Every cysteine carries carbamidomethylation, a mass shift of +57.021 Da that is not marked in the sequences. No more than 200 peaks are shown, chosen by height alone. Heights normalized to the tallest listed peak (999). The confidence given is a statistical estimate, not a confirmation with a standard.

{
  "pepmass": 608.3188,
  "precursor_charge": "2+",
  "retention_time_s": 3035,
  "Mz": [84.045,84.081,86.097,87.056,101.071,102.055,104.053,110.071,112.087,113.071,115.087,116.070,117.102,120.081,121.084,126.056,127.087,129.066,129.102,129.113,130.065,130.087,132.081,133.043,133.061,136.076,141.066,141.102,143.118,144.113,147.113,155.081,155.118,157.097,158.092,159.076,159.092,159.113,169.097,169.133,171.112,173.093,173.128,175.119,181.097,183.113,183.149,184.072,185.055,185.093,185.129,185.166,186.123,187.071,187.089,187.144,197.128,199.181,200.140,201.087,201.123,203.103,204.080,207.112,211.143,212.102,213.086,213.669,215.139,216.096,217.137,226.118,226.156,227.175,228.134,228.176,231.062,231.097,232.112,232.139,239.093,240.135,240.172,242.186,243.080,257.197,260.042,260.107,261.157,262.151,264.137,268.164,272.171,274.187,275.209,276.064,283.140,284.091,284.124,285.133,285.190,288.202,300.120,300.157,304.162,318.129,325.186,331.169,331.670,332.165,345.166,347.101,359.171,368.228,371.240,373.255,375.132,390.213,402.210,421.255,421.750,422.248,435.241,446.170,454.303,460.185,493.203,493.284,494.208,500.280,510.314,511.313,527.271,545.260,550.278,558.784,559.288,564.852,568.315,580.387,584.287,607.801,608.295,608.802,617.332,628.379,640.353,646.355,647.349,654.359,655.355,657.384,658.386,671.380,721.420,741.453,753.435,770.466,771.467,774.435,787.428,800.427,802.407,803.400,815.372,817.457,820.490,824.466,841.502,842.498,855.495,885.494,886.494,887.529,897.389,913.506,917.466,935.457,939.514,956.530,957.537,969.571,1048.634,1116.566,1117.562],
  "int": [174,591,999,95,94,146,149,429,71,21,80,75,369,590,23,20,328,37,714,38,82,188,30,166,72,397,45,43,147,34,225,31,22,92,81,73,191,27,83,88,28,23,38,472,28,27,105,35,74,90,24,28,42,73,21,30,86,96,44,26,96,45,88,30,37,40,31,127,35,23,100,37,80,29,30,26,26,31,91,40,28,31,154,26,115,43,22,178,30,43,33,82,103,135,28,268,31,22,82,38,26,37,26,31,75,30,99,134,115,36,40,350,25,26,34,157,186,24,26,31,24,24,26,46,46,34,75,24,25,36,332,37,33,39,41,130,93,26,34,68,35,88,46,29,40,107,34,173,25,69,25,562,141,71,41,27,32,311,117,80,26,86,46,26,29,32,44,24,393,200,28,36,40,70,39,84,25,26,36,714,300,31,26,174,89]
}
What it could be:
1) VCDALFHVVR | confident
Chemical formula: C54H86N16O14S; Theoretical neutral mass: 1214.6230 Da; Precursor error: +0.0 ppm; Matched intensity: 42%; Bonds covered: 9 of 9; From protein: Obg-like ATPase 1 (DPMN_128752, A0A9D4H1F8); Organism: Dreissena polymorpha
Annotated peaks: {"86.097": "imm(L/I)", "110.071": "imm(H)", "112.087": "imm(R-NH3)", "120.081": "imm(F)", "121.084": "imm(F) M+1", "129.113": "imm(R)", "133.043": "imm(C(cam))", "158.092": "y1-NH3", "175.119": "y1", "232.112": "a2", "260.107": "b2", "274.187": "y2", "300.157": "internal DAL", "347.101": "internal CDA", "373.255": "y3", "375.132": "b3", "421.255": "y7(2+)", "446.170": "b4", "460.185": "internal CDAL", "493.284": "y4-NH3", "510.314": "y4", "511.313": "y4 M+1", "558.784": "y9(2+)", "559.288": "y9(2+) M+1", "640.353": "y5-NH3", "657.384": "y5", "658.386": "y5 M+1", "753.435": "y6-NH3", "770.466": "y6", "771.467": "y6 M+1", "841.502": "y7", "842.498": "y7 M+1", "956.530": "y8", "957.537": "y8 M+1", "1116.566": "y9", "1117.562": "y9 M+1"}

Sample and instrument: The specimen is from Dreissena polymorpha. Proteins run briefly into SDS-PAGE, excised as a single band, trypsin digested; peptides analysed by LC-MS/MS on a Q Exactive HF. The protease here was trypsin.